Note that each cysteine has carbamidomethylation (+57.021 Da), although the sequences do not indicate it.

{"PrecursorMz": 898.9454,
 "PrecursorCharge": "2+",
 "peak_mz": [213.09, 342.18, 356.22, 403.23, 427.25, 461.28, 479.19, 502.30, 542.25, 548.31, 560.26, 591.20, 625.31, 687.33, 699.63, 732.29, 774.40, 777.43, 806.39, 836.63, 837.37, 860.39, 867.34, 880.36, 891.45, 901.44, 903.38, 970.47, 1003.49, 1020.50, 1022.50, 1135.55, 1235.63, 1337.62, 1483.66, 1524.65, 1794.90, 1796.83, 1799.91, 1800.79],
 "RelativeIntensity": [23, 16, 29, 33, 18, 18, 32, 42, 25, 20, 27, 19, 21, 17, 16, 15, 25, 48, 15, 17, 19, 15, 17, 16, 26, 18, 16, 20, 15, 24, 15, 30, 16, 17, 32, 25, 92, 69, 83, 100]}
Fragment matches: [(403.23, "y4"), (502.30, "y5"), (777.43, "y7"), (1135.55, "y10"), (461.28, "b4"), (548.31, "b5"), (1003.49, "y9-H2O")]
Best match: AIIYSNNEDFQVGQAK - probable
Precursor error: +1.2 ppm
Matched intensity: 18%
Bonds covered: 6 of 15
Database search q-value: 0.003
Protein match: Transketolase (Tkt, P40142)
Residues: 478-493
Protein's organism: Mus musculus
Neutral mass: 1795.876 Da
Peptide ends: one end was not made by the enzyme

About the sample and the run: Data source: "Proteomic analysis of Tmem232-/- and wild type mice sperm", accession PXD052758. The origin of the sample is Mus musculus. Protease for the digest: trypsin. Spectra were acquired on timsTOF Pro. Note that fragments of known charge are reported as if singly charged.